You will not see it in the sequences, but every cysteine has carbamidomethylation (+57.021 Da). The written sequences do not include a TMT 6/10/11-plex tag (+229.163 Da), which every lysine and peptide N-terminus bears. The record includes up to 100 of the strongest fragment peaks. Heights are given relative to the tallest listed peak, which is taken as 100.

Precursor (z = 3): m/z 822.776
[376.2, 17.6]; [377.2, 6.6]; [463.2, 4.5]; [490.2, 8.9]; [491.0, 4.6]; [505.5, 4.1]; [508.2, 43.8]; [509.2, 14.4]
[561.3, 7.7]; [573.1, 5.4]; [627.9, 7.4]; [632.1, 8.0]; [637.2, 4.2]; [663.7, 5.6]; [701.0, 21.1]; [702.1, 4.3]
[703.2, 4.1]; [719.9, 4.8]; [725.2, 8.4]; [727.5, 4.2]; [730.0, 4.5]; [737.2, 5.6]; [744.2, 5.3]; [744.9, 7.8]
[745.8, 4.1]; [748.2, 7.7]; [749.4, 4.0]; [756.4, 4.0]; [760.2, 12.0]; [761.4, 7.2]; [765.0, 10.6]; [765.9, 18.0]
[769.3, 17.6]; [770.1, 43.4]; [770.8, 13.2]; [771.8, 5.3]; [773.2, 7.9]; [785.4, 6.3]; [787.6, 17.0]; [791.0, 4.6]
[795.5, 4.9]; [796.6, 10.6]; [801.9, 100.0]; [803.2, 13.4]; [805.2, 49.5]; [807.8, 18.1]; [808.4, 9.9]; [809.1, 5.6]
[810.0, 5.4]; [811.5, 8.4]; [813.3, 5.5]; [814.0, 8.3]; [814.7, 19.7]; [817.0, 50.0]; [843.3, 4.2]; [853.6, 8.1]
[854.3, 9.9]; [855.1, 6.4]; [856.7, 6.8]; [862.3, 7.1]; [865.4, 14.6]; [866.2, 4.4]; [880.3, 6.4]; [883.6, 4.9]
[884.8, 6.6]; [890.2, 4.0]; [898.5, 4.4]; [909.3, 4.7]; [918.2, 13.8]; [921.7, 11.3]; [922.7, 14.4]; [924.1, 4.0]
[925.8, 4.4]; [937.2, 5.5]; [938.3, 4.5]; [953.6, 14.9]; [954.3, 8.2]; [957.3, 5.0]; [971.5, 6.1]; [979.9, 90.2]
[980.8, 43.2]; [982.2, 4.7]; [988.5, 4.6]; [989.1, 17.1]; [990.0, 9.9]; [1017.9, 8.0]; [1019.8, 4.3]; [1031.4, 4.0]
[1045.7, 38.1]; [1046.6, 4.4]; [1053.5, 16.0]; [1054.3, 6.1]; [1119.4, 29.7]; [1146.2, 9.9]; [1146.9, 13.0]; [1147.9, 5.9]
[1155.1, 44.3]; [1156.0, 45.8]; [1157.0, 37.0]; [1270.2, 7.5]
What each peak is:
m/z 490.2: b2 or y3-H2O
m/z 508.2: y3
m/z 509.2: y3 iso1
m/z 561.3: b3
m/z 701.0: b9 2+
m/z 765.9: b10 2+
m/z 817.0: precursor-H2O 3+
m/z 854.3: y12 2+
m/z 865.4: b12 2+
m/z 918.2: y13 2+
m/z 922.7: b13 2+
m/z 953.6: y14 2+
m/z 979.9: b14 2+
m/z 989.1: y15 2+
m/z 1045.7: y16 2+
m/z 1053.5: b15 2+
m/z 1146.9: b16 2+
Assignment: FIAAQGPKEETVNDFWR (very high)
Mods: only the fixed ones; Elemental formula: C108[13C]8H174N26[15N]2O31; Intensity explained: 30%; Bond coverage: 12 of 16; Organism: Mus musculus; Measured neutral mass: 2465.306 Da

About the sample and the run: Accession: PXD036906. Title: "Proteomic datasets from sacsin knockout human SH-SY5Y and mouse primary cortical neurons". The sample under study is from Mus musculus. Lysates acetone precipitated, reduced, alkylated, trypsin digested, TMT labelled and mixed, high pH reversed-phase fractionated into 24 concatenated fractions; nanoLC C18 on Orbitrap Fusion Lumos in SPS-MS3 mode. The protein sample was treated with trypsin for digestion. Peptide fragmentation: CID. The fragment scans are low resolution (about ±0.5 m/z).